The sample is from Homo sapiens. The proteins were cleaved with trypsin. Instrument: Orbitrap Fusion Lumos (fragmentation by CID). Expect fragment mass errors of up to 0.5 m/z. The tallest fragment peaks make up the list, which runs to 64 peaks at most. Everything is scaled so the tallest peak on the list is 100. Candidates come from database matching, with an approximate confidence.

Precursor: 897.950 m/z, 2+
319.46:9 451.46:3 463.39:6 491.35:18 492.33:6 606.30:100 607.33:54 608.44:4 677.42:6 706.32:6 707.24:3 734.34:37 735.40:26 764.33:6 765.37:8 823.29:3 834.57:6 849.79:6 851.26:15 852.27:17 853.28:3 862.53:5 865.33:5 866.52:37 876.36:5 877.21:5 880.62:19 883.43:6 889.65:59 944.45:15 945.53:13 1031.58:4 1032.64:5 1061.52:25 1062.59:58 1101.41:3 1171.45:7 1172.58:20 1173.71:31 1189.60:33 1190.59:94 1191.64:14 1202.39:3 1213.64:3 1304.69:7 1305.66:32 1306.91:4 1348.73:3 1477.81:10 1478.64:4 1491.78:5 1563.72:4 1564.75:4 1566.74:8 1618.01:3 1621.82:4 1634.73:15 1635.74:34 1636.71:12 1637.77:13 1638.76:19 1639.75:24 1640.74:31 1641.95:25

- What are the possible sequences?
  1) (tmtpro)-WDQPISSTQESGR, probability 99%

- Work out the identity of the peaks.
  {"463.39": "a1", "491.35": "b1", "492.33": "b1 isotope", "606.30": "b2", "677.42": "y6", "706.32": "a3", "734.34": "b3", "764.33": "y7", "851.26": "y8", "944.45": "b5", "1031.58": "b6", "1061.52": "y10", "1172.58": "y11-NH3", "1189.60": "y11", "1304.69": "y12", "1563.72": "b11", "1564.75": "b11 isotope"}

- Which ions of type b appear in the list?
  b1, b2, b3, b5, b6 and b11.

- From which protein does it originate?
  Uncharacterized protein C6orf47 (C6orf47, O95873), residues 93 to 105.

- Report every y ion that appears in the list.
  y6, y7, y8, y10, y11 and y12.